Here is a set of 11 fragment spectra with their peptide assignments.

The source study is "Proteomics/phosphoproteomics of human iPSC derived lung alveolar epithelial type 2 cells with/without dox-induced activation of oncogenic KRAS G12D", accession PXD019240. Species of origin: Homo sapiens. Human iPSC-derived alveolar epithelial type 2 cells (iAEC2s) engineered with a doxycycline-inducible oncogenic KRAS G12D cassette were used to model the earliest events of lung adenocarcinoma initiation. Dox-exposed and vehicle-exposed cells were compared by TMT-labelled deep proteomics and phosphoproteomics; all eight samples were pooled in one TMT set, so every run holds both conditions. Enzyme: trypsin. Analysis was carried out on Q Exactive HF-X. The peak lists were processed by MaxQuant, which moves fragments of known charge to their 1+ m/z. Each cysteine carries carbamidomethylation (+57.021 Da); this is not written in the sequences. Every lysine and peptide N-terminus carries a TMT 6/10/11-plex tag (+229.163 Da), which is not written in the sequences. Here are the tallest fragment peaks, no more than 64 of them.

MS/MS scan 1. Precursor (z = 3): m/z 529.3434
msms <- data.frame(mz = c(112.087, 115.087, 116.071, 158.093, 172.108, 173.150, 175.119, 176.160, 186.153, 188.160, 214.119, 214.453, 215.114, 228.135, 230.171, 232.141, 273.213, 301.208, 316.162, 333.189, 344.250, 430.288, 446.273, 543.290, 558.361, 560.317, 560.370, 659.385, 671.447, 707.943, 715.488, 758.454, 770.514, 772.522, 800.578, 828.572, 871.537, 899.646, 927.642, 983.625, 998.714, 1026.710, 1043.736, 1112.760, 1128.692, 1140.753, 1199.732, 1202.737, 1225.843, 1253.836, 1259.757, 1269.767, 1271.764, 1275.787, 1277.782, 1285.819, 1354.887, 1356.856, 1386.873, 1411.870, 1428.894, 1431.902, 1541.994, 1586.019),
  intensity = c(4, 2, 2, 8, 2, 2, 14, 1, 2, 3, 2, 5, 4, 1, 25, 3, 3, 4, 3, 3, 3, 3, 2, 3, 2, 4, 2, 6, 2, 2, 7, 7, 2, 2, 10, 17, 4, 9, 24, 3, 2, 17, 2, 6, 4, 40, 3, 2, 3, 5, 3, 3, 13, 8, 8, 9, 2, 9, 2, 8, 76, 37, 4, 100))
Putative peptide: AGKIVVNLTGR (99%)
Formula: C65[13C]8H130N18[15N]2O18
From protein: Small ribosomal subunit protein uS8 (RPS15A, P62244)
Position in protein: 58-68
Order not shown by the fragments: G2-K3
Fragment annotation: 1586.019 precursor | 1140.753 b7 | 230.171 cleaved tag | 927.642 b5 | 828.572 b4 | 1026.710 b6 | 175.119 y1 | 800.578 a4 | 899.646 a5 | 1285.819 y10 | 158.093 y1-NH3 | 758.454 y7 | 715.488 b3 | 659.385 y6 | 1112.760 a7 | 1253.836 b8 | 560.317 y5 | 301.208 b1 | 215.114 y2-NH3 | 871.537 y8 | 112.087 imm R-NH3 | 1225.843 a8 | 543.290 y5-NH3 | 232.141 y2 | 273.213 a1 | 316.162 y3-NH3 | 333.189 y3 | 1354.887 b9 | 998.714 a6 | 446.273 y4

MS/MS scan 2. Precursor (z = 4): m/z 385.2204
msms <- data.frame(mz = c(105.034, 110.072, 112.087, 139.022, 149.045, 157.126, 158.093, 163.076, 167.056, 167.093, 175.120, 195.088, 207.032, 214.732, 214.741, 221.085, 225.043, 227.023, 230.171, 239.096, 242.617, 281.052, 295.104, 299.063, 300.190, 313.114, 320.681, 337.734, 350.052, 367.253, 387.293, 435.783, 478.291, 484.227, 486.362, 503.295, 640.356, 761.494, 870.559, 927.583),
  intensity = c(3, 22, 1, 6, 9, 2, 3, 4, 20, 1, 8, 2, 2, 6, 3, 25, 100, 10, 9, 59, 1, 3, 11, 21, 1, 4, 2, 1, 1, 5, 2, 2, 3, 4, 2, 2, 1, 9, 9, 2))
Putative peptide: SKSHGVGHDR (90%)
Formula: C59[13C]8H110N20[15N]2O19
From protein: NF-kappa-B-repressing factor (NKRF, O15226)
Position in protein: 647-656
Order not shown by the fragments: S1-K2, G7-D9
Fragment annotation: 110.072 imm H | 230.171 cleaved tag | 761.494 b3 | 175.120 y1 | 484.227 y4 | 478.291 b5²⁺ | 158.093 y1-NH3 | 300.190 b4³⁺ | 337.734 b2²⁺ | 112.087 imm R-NH3 | 242.617 y4²⁺

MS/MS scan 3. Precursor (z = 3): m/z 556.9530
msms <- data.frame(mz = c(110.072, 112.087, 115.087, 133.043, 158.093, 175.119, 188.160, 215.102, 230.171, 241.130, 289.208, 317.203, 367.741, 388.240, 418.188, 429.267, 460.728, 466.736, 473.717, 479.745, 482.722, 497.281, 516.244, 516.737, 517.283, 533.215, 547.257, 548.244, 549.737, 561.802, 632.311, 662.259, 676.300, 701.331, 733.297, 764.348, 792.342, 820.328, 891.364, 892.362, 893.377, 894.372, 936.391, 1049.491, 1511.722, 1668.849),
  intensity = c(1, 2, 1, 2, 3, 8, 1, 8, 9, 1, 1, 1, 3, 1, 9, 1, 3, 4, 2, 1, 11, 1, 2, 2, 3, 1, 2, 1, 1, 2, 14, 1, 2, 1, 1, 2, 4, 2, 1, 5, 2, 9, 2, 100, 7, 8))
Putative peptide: DSDESGDKTTR (90%)
Formula: C61[13C]8H115N17[15N]2O28
From protein: Torsin-1A-interacting protein 1 (TOR1AIP1, Q5JTV8)
Position in protein: 241-251
Order not shown by the fragments: D1-D3, S5-D7, K8-T10
Fragment annotation: 230.171 cleaved tag | 1668.849 precursor | 175.119 y1 | 158.093 y1-NH3 | 367.741 y4²⁺ | 561.802 y8²⁺ | 547.257 b3 | 112.087 imm R-NH3 | 676.300 b4 | 317.203 a1 | 497.281 y7²⁺

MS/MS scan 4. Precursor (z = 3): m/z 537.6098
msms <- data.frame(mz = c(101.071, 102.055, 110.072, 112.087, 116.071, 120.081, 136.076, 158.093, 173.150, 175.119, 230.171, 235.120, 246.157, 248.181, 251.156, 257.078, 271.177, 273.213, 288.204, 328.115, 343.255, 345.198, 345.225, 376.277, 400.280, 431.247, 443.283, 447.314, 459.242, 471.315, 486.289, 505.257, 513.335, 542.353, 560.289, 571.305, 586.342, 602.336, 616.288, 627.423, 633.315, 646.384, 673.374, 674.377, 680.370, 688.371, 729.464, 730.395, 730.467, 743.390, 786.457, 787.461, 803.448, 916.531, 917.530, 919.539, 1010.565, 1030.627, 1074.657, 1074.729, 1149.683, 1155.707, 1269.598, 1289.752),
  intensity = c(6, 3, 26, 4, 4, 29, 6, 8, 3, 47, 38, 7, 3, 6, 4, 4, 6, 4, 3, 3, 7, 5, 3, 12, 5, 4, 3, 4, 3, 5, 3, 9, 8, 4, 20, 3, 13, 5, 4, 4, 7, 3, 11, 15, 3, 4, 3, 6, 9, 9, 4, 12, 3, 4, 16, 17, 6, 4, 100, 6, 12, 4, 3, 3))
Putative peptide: LQDSGTFQCVAR (99%)
Formula: C65[13C]4H112N19[15N]O22S
From protein: Inactive tyrosine-protein kinase 7 (PTK7, Q13308)
Position in protein: 93-104
Order not shown by the fragments: T6-F7
Fragment annotation: 175.119 y1 | 230.171 cleaved tag | 120.081 imm F | 586.342 b3 | 673.374 b4 | 505.257 y4 | 158.093 y1-NH3 | 633.315 y5 | 343.255 b1 | 101.071 imm Q | 730.395 b5 | 471.315 b2 | 616.288 y5-NH3 | 112.087 imm R-NH3 | 246.157 y2 | 345.225 y3

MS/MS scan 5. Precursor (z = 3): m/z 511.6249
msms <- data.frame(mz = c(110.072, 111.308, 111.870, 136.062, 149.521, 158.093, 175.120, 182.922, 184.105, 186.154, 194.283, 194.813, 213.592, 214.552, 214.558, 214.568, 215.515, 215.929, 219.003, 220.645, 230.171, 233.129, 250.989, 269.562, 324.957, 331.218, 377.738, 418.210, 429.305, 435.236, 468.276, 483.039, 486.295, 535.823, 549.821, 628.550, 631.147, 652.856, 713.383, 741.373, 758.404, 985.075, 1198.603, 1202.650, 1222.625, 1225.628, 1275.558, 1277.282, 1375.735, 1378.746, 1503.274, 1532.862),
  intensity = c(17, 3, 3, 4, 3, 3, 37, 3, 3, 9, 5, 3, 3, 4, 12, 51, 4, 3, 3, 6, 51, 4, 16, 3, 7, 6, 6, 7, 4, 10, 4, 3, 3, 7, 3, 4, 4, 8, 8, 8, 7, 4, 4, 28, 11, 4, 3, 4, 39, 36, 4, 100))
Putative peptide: THSGEKPYR (95%)
Formula: C62[13C]8H111N17[15N]2O19
Order not shown by the fragments: S3-E5, P7-Y8
Fragment annotation: 1532.862 precursor | 230.171 cleaved tag | 175.120 y1 | 1202.650 y8 | 110.072 imm H | 435.236 y3 | 713.383 a5 | 741.373 b5 | 418.210 y3-NH3 | 331.218 b1 | 468.276 b2 | 549.821 b6²⁺ | 158.093 y1-NH3

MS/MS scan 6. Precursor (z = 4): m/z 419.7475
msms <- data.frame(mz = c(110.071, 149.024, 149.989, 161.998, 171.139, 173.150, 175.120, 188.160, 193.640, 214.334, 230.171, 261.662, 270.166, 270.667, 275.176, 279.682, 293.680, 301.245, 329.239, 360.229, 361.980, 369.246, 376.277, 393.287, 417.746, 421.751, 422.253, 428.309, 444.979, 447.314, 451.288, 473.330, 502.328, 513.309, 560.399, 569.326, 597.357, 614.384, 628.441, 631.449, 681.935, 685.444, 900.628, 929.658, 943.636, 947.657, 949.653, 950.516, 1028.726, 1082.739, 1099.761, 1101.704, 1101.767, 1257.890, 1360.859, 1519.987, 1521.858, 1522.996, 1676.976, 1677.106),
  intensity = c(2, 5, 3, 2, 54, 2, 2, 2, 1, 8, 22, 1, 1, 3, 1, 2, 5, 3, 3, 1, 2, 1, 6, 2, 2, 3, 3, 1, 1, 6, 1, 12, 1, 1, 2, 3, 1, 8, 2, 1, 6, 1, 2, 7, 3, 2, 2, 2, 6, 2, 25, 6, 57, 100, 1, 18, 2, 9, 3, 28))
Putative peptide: RLDLDACKAR (90%)
Formula: C65[13C]8H128N20[15N]2O20S
From protein: Endophilin-B2 (SH3GLB2, Q9NR46)
Position in protein: 166-175
Order not shown by the fragments: L2-D3, L4-D5, A6-A9
Fragment annotation: 230.171 cleaved tag | 614.384 b3 | 421.751 b5²⁺ | 175.120 y1 | 417.746 y5²⁺ | 597.357 b3-NH3 | 193.640 b1²⁺

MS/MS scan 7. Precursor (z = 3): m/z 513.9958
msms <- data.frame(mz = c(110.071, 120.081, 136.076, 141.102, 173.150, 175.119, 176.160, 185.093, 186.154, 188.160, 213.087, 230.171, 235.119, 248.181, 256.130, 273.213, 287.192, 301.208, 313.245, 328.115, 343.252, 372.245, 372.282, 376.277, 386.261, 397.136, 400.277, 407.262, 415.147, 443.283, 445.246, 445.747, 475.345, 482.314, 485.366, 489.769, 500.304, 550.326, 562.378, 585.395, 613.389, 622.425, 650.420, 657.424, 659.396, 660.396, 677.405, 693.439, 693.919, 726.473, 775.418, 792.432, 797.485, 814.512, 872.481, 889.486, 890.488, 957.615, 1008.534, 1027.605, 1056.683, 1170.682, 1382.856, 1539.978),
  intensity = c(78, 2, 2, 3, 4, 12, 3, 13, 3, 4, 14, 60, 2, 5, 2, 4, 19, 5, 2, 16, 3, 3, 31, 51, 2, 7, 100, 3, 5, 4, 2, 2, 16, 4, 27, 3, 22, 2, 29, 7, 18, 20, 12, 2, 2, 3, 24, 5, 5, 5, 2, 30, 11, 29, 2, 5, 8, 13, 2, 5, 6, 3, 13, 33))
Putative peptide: AAAGLLPGGKAR (90%)
Formula: C63[13C]8H124N18[15N]2O17
From protein: Striatin-interacting protein 1 (STRIP1, Q5VSL9)
Position in protein: 38-49
Order not shown by the fragments: P7-A11
Fragment annotation: 230.171 cleaved tag | 1539.978 precursor | 814.512 y6 | 500.304 b4 | 613.389 b5 | 175.119 y1 | 797.485 y6-NH3 | 585.395 a5 | 301.208 b1 | 726.473 b6 | 273.213 a1 | 443.283 b3 | 372.245 b2

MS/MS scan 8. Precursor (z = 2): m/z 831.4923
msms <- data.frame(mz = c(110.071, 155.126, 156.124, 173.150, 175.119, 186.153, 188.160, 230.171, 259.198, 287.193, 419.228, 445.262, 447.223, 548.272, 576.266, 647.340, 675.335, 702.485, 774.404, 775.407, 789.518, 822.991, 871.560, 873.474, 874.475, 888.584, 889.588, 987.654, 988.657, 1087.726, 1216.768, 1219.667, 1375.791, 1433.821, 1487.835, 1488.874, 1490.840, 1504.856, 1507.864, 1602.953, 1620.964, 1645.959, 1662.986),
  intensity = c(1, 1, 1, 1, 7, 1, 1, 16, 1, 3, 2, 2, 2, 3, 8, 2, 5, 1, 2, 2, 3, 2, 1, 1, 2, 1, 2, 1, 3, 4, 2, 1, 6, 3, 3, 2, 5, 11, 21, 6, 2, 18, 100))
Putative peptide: GCEVVVSGKLR (99%)
Formula: C66[13C]8H130N18[15N]2O20S
From protein: Small ribosomal subunit protein uS3 (RPS3, P23396)
Position in protein: 133-143
Order not shown by the fragments: G8-L10
Fragment annotation: 230.171 cleaved tag | 576.266 b3 | 175.119 y1 | 1375.791 y10 | 675.335 b4 | 548.272 a3 | 789.518 y5 | 287.193 b1 | 447.223 b2 | 647.340 a4 | 774.404 b5 | 419.228 a2 | 987.654 y7 | 888.584 y6 | 702.485 y4 | 871.560 y6-NH3 | 873.474 b6 | 259.198 a1

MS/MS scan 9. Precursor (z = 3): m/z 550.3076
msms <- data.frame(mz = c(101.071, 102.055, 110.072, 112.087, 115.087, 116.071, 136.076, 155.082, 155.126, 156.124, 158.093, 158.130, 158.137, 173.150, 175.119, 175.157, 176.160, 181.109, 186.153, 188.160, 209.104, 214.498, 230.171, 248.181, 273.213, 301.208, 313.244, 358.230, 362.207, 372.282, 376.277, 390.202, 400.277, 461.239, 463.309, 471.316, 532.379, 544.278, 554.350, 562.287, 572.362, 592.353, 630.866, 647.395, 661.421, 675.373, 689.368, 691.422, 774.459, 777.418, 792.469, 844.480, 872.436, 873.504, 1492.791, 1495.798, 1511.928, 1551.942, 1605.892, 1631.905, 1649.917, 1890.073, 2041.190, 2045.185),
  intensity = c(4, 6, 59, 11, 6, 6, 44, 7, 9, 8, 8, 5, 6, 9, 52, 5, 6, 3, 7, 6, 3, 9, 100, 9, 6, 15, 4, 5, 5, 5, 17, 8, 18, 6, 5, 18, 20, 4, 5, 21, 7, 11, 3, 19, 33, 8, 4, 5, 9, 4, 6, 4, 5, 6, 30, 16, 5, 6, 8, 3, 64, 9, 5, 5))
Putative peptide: CATITPDEKR (99%)
Formula: C64[13C]8H123N17[15N]2O22S
From protein: Isocitrate dehydrogenase [NADP] cytoplasmic (IDH1, O75874)
Position in protein: 73-82
Order not shown by the fragments: P6-D7
Fragment annotation: 230.171 cleaved tag | 175.119 y1 | 661.421 y3 | 562.287 b3 | 532.379 y2 | 112.087 imm R-NH3 | 390.202 b1 | 158.093 y1-NH3 | 675.373 b4 | 102.055 imm E | 461.239 b2 | 873.504 y5 | 362.207 a1 | 544.278 b3-H2O

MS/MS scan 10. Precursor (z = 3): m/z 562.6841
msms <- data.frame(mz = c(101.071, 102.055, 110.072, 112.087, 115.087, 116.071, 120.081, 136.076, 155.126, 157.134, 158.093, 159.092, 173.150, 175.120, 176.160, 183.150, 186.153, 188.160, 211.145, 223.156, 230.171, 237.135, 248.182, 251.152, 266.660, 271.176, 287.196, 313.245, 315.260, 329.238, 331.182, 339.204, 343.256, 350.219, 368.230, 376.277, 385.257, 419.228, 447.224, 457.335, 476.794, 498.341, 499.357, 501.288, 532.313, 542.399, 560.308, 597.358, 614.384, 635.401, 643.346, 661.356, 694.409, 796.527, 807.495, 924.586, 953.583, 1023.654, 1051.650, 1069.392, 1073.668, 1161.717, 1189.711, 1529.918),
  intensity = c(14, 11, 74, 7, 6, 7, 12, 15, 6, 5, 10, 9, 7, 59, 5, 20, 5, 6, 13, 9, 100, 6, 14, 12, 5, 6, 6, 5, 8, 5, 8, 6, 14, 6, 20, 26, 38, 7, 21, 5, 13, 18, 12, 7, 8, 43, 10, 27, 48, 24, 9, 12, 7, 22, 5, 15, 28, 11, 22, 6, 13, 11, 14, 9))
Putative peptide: LRDPLQVHLPLR (99%)
Formula: C74[13C]4H133N22[15N]O18
From protein: Calcium uniporter protein, mitochondrial (MCU, Q8NE86)
Position in protein: 334-345
Order not shown by the fragments: P4-Q6, P10-L11
Fragment annotation: 230.171 cleaved tag | 110.072 imm H | 175.120 y1 | 614.384 b3 | 385.257 y3 | 597.358 b3-NH3 | 635.401 y5 | 1051.650 b7 | 368.230 y3-NH3 | 498.341 y4 | 343.256 b1 | 101.071 imm Q | 476.794 b6²⁺ | 499.357 b2 | 1023.654 a7 | 158.093 y1-NH3 | 315.260 a1 | 694.409 b4-NH3 | 112.087 imm R-NH3 | 271.176 y2-NH3 | 339.204 int PLQ | 350.219 int VHL | 807.495 b5-NH3

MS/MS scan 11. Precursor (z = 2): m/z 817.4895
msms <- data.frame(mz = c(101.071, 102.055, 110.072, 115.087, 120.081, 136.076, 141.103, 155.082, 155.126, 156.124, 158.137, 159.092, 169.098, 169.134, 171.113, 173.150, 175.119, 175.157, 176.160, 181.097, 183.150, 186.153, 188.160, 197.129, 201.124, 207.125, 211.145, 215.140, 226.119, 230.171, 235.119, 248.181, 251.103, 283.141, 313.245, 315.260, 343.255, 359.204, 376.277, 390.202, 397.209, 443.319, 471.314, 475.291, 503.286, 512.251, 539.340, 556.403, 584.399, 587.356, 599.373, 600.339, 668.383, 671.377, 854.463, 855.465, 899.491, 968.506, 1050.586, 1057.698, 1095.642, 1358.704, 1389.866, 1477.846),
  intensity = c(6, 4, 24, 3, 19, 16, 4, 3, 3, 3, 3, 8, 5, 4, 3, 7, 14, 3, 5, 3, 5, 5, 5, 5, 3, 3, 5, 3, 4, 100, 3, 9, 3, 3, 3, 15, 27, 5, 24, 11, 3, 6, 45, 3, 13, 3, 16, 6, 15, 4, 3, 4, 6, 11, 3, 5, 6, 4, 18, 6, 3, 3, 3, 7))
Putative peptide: LQLPVWEYK (99%)
Formula: C74[13C]8H126N14[15N]2O18
From protein: ATP-dependent RNA helicase DHX15 (DHX15, O43143)
Position in protein: 135-143
Order not shown by the fragments: P4-V5
Fragment annotation: 230.171 cleaved tag | 471.314 b2 | 343.255 b1 | 376.277 y1 | 1050.586 y6 | 136.076 imm Y | 539.340 y2 | 584.399 b3 | 315.260 a1 | 159.092 imm W | 443.319 a2 | 556.403 a3 | 668.383 y3 | 101.071 imm Q | 102.055 imm E | 854.463 y4 | 512.251 int PVWE | 1095.642 b7